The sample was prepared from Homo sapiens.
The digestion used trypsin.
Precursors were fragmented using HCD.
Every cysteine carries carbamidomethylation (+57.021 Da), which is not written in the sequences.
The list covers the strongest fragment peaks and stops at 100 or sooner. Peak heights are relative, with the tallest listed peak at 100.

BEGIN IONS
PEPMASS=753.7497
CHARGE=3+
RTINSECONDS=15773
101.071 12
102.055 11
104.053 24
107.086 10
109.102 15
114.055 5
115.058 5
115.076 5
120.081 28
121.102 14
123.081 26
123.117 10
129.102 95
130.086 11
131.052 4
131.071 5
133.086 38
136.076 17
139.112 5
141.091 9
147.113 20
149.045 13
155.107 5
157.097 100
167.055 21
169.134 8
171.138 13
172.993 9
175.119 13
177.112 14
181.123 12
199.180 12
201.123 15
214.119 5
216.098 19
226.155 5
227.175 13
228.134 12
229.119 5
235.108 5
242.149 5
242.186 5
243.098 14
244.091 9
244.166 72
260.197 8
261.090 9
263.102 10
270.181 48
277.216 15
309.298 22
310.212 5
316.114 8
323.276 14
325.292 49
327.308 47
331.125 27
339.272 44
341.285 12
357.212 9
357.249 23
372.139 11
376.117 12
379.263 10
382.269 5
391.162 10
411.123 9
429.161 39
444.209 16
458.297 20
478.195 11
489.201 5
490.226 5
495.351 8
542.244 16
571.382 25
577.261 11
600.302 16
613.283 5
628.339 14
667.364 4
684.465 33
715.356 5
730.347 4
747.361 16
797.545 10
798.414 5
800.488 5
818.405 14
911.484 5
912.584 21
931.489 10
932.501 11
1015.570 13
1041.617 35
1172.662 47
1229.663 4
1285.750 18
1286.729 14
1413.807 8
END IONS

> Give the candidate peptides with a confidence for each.
[Carbamyl]-LLSQDFVQIMEDIILTLPK
Estimated confidence: almost certain

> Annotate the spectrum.
147.113 y1, 244.166 y2, 357.249 y3, 458.297 y4, 571.382 y5, 684.465 y6, 797.545 y7, 912.584 y8, 1041.617 y9, 1172.662 y10, 1285.750 y11, 1413.807 y12, 157.097 b1, 270.181 b2, 357.212 b3, 600.302 b5, 747.361 b6, 130.086 y1-NH3, 226.155 y2-H2O, 730.347 b6-NH3, 129.102 a1, 242.186 a2, 199.180 II-CO internal, 201.123 LS internal, 216.098 SQ internal, 227.175 II internal, 228.134 VQ internal, 229.119 DI internal, 235.108 DF-CO internal, 242.149 QI internal, 244.091 QD internal, 261.090 ME internal, 263.102 DF internal, 331.125 SQD internal, 376.117 MED internal, 391.162 QDF internal, 444.209 LSQD internal, 478.195 SQDF internal, 489.201 IMED internal, 490.226 QDFV internal, 101.071 imm. Q, 102.055 imm. E, 104.053 imm. M, 120.081 imm. F

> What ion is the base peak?
The peak at m/z 157.097 comes from b1, that is, the first residue (L), charge 1+.